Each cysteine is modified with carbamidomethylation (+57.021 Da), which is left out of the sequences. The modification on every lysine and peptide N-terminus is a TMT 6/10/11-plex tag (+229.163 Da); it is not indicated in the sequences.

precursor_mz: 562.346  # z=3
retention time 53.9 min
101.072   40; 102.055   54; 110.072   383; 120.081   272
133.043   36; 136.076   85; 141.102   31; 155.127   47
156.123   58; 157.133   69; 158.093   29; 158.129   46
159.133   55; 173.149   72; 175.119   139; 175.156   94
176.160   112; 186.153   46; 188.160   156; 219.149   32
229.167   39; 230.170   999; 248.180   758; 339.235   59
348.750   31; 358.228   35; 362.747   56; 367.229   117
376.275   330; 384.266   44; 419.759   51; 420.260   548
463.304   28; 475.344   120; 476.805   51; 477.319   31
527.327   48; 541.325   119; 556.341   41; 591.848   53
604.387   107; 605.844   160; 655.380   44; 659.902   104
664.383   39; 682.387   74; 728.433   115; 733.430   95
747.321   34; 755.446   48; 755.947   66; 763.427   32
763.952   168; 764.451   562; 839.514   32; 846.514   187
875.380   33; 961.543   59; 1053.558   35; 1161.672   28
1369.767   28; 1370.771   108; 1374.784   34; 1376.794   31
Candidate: HKDLEEVK - 99%
Elemental formula: C67[13C]12H132N15[15N]3O21
Calculated mass: 1684.0128 Da
Explained intensity: 48%
Backbone bonds with an ion: 7 of 7
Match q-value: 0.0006
Taxon: Bos taurus
Observed mass: 1684.016 Da
Residues whose order the peaks leave open: none
Annotated peaks: 102.055 is Imm-E, 110.072 is Imm-H, 230.170 is cleaved tag, 339.235 is a1, 362.747 is b2++, 367.229 is b1, 376.275 is y1, 420.260 is b3++, 475.344 is y2, 476.805 is b4++, 541.325 is b5++, 556.341 is precursor-H2O+++, 604.387 is y3, 605.844 is b6++, 655.380 is b7++, 659.902 is y7++, 733.430 is y4, 839.514 is b3, 846.514 is y5, 961.543 is y6

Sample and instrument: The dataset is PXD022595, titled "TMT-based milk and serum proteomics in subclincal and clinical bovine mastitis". In terms of species, the sample is from Bos taurus. The protease used was trypsin. Instrument used: Q Exactive.